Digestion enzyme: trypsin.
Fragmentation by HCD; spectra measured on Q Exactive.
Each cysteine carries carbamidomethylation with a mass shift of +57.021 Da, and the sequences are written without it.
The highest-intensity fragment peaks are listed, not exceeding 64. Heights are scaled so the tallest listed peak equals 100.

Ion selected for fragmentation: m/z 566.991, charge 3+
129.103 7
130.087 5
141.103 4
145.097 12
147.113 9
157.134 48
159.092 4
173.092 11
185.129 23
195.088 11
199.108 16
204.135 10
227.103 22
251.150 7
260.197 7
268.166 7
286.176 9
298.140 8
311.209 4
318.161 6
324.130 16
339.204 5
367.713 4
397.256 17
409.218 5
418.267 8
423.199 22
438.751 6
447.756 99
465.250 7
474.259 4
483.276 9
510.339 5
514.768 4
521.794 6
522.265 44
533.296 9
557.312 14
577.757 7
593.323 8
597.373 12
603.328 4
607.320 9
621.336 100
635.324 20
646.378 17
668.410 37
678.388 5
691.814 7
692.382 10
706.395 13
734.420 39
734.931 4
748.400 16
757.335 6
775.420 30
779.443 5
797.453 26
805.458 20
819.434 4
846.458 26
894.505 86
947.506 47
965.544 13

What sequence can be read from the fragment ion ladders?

For the precursor at m/z 566.991 in charge state 3+, the neutral mass is 1697.951 Da.

Stepping through the y ions from the C-terminus, beginning from water plus a proton (19.018):
y1 147.113: +128.095 = K
y2 260.197: +113.084 = L/I
y3 397.256: +137.059 = H
y4 510.339: +113.083 = L/I
y5 597.373: +87.034 = S
y6 668.410: +71.037 = A
y7 797.453: +129.043 = E
y8 894.505: +97.052 = P
y9 965.544: +71.039 = A
Going from the last y ion to the whole peptide (MH+): 733.41 = an open gap

From the N-terminus, the b series, with one proton (1.007) as its origin:
b2 195.088: +194.081 = possibly G + H
b3 324.130: +129.042 = E
b4 423.199: +99.069 = V
b5 522.265: +99.066 = V
b6 621.336: +99.071 = V
b7 734.420: +113.084 = L/I
b8 805.458: +71.038 = A

Together the steps give <gap 194.081>EVVVLAPEASLHLK, with each open stretch written as its mass. Any L could be I.

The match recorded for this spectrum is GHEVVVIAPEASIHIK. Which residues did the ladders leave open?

194.081 = GH (calculated 194.080)
Its calculated mass is 1697.946 Da, and the precursor gives 1697.951.

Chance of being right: 99%
Annotation: 129.10 y1-H2O, 130.09 y1-NH3, 147.11 y1, 157.13 internal IA-CO, 185.13 internal IA, 195.09 b2, 199.11 internal PE-CO, 227.10 internal PE, 251.15 internal IH, 260.20 y2, 298.14 internal APE, 324.13 b3, 367.71 b7^2, 397.26 y3, 409.22 internal ASIH, 423.20 b4, 438.75 y8-H2O^2, 447.76 y8^2, 465.25 internal HEVV, 483.28 y9^2, 510.34 y4, 522.27 b5, 597.37 y5, 603.33 b6-H2O, 621.34 b6, 668.41 y6, 734.42 b7, 779.44 y7-H2O, 797.45 y7, 805.46 b8, 894.51 y8, 965.54 y9